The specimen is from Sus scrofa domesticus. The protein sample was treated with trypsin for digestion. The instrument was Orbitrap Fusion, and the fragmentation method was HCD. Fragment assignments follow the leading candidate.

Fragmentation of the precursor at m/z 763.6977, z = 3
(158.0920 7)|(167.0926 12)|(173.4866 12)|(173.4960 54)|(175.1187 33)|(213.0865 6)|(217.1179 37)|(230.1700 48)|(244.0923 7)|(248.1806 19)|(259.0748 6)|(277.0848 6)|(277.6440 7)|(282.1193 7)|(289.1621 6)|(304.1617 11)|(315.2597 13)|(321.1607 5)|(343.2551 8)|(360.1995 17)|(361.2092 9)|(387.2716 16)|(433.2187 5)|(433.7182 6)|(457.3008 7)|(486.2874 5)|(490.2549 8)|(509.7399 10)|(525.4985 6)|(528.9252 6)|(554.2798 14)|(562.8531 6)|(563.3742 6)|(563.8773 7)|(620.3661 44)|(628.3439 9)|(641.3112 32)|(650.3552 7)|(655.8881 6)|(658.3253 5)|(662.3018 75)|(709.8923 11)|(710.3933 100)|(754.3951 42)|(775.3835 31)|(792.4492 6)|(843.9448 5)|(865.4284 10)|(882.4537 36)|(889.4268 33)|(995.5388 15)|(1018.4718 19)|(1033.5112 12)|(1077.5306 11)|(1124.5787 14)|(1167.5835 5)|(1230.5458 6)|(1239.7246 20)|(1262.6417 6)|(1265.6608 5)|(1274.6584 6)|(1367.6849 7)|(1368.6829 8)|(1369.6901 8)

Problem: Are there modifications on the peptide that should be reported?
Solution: Modified: yes (a TMT 6/10/11-plex tag on the N-terminus, oxidation on M8 and carbamidomethylation on H14).

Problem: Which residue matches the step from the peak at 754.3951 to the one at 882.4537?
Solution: The observed gap, 128.0586, agrees with the residue mass of glutamine (Q), 128.0586.

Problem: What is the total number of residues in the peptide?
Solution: The peptide is 17 residues long.

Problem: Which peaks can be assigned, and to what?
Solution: [(175.1187, "y(1)"), (289.1621, "y(2)"), (360.1995, "y(3)"), (554.2798, "y(4)"), (277.6440, "y(4)(2+)"), (641.3112, "y(5)"), (321.1607, "y(5)(2+)"), (754.3951, "y(6)"), (882.4537, "y(7)"), (995.5388, "y(8)"), (1124.5787, "y(9)"), (361.2092, "b(1)"), (490.2549, "b(2)"), (662.3018, "b(4)"), (775.3835, "b(5)"), (889.4268, "b(6)"), (1018.4718, "b(7)"), (158.0920, "y(1)-NH3"), (865.4284, "y(7)-NH3"), (433.2187, "y(7)-NH3(2+)"), (1230.5458, "b(9)-CH4SO"), (244.0923, "internal-NE"), (259.0748, "internal-EM(ox)-H2O"), (277.0848, "internal-EM(ox)"), (282.1193, "internal-SH(cam)"), (230.1700, "cleaved tag"), (433.7182, "y(7)-NH3(2+) iso1")]

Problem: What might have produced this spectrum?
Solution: (tmt)-MEGDLNEM(ox)EIQLSH(cam)ANR, probability 0.90

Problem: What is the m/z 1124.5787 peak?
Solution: It is y(9) at m/z 1124.5787: the last 9 residues (EIQLSHANR), charge 1+.

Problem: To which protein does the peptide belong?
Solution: Myosin-7 (MYH7, P79293), residues 1618 to 1634; number of other genes with the same peptide: 17.